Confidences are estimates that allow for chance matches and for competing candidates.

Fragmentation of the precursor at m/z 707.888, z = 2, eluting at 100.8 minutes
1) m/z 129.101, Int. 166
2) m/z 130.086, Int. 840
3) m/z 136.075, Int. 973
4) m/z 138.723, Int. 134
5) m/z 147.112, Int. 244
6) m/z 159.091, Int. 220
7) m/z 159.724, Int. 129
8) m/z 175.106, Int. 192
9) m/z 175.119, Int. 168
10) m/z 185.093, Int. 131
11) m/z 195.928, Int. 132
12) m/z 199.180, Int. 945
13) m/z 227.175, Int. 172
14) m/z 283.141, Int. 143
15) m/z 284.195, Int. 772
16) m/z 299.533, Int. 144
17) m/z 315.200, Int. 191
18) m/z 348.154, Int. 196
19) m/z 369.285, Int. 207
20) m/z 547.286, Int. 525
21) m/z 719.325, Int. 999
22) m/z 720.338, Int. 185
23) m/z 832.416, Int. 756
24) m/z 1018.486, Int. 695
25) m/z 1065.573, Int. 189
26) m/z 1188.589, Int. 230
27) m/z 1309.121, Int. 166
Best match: LLGLWIGDGLSDR
Confidence: very high, 99%
Alternative assignments: none
Mods: none | Molecular formula: C64H103N17O19 | Calculated mass: 1413.7616 Da | Share of listed intensity explained: 56% | Bonds covered: 7 of 12 | Species: Saccharomyces cerevisiae | Neutral mass: 1413.761 Da | Cleavage: one end was not made by the enzyme
Assigned peaks: immonium W (159.091) | y1 (175.119) | a2 (199.180) | b2 (227.175) | b3 (284.195) | y5 (547.286) | y7 (719.325) | y8 (832.416) | y9 (1018.486) | y11 (1188.589)

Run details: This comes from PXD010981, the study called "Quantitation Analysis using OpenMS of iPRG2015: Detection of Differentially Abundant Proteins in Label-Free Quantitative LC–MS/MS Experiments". The biological material was derived from Saccharomyces cerevisiae. Enzyme used for proteolysis: trypsin. Fragmentation by HCD; spectra measured on Q Exactive.